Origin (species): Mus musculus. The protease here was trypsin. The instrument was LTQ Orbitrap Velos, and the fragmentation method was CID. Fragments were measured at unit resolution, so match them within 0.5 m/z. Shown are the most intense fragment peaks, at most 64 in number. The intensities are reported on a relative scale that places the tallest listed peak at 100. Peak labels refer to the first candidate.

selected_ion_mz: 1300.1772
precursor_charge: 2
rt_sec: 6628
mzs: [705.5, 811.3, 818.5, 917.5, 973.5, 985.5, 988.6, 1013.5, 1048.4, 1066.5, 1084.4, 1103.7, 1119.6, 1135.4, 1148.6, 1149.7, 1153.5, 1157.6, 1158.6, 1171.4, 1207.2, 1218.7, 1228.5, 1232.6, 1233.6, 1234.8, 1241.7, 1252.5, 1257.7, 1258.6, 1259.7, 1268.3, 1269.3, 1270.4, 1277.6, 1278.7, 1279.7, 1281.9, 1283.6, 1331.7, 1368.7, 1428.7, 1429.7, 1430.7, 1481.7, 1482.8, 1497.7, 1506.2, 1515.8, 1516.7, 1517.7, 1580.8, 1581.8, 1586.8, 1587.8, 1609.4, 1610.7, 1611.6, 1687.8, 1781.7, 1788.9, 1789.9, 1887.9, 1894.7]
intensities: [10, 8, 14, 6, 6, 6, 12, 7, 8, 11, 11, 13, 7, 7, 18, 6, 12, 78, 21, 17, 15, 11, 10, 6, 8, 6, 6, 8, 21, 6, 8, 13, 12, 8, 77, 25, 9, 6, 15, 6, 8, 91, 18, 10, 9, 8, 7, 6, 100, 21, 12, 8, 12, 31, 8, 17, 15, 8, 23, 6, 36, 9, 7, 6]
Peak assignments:
705.5 y4
818.5 y5
917.5 y6
988.6 y7
1103.7 y8
1218.7 y9
1331.7 y10
1428.7 y11
1515.8 y12
1586.8 y13
1687.8 y14
1788.9 y15
1887.9 y16
1157.6 y19(2+)
1207.2 y20(2+)
811.3 b7
1013.5 b9
1084.4 b10
1171.4 b11
1781.7 b17
1894.7 b18
1497.7 y12-H2O
1148.6 y19-H2O(2+)
1066.5 b10-H2O
1153.5 b11-H2O
985.5 a9
1429.7 y11 13C
1516.7 y12 13C
1587.8 y13 13C
1789.9 y15 13C
Proposed sequence: GEVPC(nem)TVTTASPLDDAVLSELK(tmt) (high)
Modifications: N-ethylmaleimide on C5 and a TMT 6/10/11-plex tag on K22
Elemental formula: C110[13C]4H188N25[15N]O40S
Monoisotopic mass: 2598.3301 Da
Intensity explained: 60%
Backbone bonds with an ion: 15 of 21
Protein: ATP synthase peripheral stalk subunit OSCP, mitochondrial (Atp5po, Q9DB20)
Neutral mass: 2598.340 Da
Order not fixed by the main ion series: G1-E2, P4-T6, S19-K22